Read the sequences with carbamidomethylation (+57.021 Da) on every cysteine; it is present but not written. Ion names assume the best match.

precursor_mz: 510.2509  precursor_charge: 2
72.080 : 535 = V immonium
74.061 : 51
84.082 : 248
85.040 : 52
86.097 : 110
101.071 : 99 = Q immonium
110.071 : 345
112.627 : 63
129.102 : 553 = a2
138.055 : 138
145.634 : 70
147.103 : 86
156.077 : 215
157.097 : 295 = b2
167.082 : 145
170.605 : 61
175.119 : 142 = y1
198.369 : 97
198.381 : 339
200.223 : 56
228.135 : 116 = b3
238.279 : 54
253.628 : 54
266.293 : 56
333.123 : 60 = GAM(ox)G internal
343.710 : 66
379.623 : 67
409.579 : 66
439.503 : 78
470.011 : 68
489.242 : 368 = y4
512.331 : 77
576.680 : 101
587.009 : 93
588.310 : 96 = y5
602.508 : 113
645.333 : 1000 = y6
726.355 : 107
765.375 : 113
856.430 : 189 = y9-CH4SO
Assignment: VGAM(ox)GVQGER - confident, 99%
Share of listed intensity explained: 52% | Backbone bonds with an ion: 6 of 9 | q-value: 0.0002 | Protein: Fibrillar collagen NC1 domain-containing protein (G4VFE1) | Protein positions: 55-64 | Taxon: Schistosoma mansoni | Residues whose order the peaks leave open: V1-G2, Q7-E9

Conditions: The sample was taken from Schistosoma mansoni. Recorded for this sample: material: esophageal fragment; time: adult, 45 days after mouse infection. The peptides come from proteins digested with trypsin.